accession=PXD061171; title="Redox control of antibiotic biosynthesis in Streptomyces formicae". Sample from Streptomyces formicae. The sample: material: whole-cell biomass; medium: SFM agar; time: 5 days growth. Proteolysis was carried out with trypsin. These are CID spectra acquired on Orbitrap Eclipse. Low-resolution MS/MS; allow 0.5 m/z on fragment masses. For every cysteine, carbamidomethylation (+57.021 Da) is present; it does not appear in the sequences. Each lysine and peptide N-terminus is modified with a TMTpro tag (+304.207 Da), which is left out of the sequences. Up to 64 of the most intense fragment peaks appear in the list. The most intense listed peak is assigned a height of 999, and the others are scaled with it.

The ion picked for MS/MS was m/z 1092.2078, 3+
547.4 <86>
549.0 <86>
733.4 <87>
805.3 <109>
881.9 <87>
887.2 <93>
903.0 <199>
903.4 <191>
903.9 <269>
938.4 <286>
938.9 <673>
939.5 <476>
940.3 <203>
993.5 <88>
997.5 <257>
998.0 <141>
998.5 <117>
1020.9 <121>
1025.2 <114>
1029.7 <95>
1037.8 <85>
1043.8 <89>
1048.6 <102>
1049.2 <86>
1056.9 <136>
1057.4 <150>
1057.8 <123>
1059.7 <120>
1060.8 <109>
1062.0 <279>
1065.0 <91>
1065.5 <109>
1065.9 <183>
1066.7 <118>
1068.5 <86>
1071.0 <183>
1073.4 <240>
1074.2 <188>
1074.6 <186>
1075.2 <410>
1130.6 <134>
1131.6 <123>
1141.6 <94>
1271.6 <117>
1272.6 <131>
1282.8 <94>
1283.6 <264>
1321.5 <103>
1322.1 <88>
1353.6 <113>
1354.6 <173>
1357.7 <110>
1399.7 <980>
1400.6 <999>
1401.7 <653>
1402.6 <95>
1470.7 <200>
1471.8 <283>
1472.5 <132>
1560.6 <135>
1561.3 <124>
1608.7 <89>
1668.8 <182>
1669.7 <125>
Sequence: ELTYEGVADAWQHAPGDALNVVAVECR
Est. probability: 0.90
Mods: only the fixed ones | Precursor error: -1.0 ppm | Matched intensity: 32% | Protein match: Cobalt-precorrin-6y C5-methyltransferase (KY5_6088c, A0A291QHW5) | Residues: 193-219 | Order not shown by the fragments: E1-L2, T3-G6, V7-A10, W11-H13, P15-D17, A18-V21, V22-R27
Identified fragments:
547.4 <86> (b2)
549.0 <86> (none)
733.4 <87> (y6)
805.3 <109> (none)
881.9 <87> (none)
887.2 <93> (none)
903.0 <199> (b13^2)
903.4 <191> (none)
903.9 <269> (none)
938.4 <286> (none)
938.9 <673> (b14^2)
939.5 <476> (none)
940.3 <203> (none)
993.5 <88> (none)
997.5 <257> (b6)
998.0 <141> (none)
998.5 <117> (none)
1020.9 <121> (none)
1025.2 <114> (none)
1029.7 <95> (none)
1037.8 <85> (none)
1043.8 <89> (none)
1048.6 <102> (none)
1049.2 <86> (none)
1056.9 <136> (none)
1057.4 <150> (none)
1057.8 <123> (none)
1059.7 <120> (none)
1060.8 <109> (none)
1062.0 <279> (none)
1065.0 <91> (none)
1065.5 <109> (none)
1065.9 <183> (none)
1066.7 <118> (none)
1068.5 <86> (a7)
1071.0 <183> (none)
1073.4 <240> (none)
1074.2 <188> (none)
1074.6 <186> (none)
1075.2 <410> (none)
1130.6 <134> (y10)
1131.6 <123> (none)
1141.6 <94> (none)
1271.6 <117> (b21^2)
1272.6 <131> (none)
1282.8 <94> (none)
1283.6 <264> (none)
1321.5 <103> (none)
1322.1 <88> (none)
1353.6 <113> (b10)
1354.6 <173> (none)
1357.7 <110> (none)
1399.7 <980> (y13)
1400.6 <999> (y13 isotope)
1401.7 <653> (none)
1402.6 <95> (none)
1470.7 <200> (y14 or b25^2)
1471.8 <283> (none)
1472.5 <132> (none)
1560.6 <135> (none)
1561.3 <124> (none)
1608.7 <89> (none)
1668.8 <182> (none)
1669.7 <125> (none)